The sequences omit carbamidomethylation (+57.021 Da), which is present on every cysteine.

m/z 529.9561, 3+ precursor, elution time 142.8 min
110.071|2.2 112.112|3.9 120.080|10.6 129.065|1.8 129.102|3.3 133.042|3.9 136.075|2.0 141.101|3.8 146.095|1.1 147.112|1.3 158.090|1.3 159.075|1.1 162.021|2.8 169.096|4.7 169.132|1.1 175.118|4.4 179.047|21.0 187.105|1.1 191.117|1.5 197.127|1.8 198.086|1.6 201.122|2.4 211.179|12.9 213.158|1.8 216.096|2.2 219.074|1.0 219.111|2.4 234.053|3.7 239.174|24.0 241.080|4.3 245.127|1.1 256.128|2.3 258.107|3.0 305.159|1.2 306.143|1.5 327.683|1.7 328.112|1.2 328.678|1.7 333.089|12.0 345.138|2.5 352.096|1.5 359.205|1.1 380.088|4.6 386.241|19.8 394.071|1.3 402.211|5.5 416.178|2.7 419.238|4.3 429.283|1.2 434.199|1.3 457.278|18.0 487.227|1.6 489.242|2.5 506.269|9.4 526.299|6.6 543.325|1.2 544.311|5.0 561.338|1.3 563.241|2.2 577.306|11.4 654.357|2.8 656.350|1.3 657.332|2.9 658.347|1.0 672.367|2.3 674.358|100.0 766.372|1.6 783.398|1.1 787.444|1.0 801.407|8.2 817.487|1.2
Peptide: [+26.0157]-VLFASQEIPASPFR
Reliability: 90%
Theoretical neutral mass: 1586.8457 Da; Explained intensity: 76%; Cleavages seen: 11 of 13; Source protein: Filamin-B (FLNB, O75369); Protein positions: 823-836; Species: Homo sapiens; Measured neutral mass: 1586.846 Da; Order not fixed by the main ion series: V1-L2, P12-F13
Assignments: 175.12 y1 +R | 419.24 y3 +PF | 506.27 y4 +S | 577.31 y5 +A | 674.36 y6 +P | 787.44 y7 +I | 239.17 b2 +[+26.0157]-VL | 386.24 b3 +F | 457.28 b4 +A | 544.31 b5 +S | 672.37 b6 +Q | 801.41 b7 +E | 158.09 y1-NH3 | 305.16 y2-NH3 | 402.21 y3-NH3 | 489.24 y4-NH3 | 245.13 y4-NH3 2+ | 656.35 y6-H2O | 657.33 y6-NH3 | 328.68 y6-H2O 2+ | 526.30 b5-H2O | 654.36 b6-H2O | 783.40 b7-H2O | 211.18 a2 | 429.28 a4 | 141.10 PA-CO internal | 159.08 AS internal | 169.10 PA internal | 191.12 FA-CO internal | 198.09 SQ-H2O internal | 216.10 SQ internal | 219.11 FA internal | 256.13 PAS internal | 258.11 QE internal | 306.14 FAS internal | 345.14 SQE internal | 416.18 ASQE internal | 434.20 FASQ internal | 120.08 F immonium

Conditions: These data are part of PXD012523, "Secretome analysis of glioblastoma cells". Species sampled: Homo sapiens. Conditions of this sample: strain: LN308 glioblastoma cell line; material: conditioned medium (secretome); medium: serum-free DMEM; extract: ethanol-precipitated proteins, tryptic digest. Protease for the digest: trypsin. Instrument of acquisition: Q Exactive.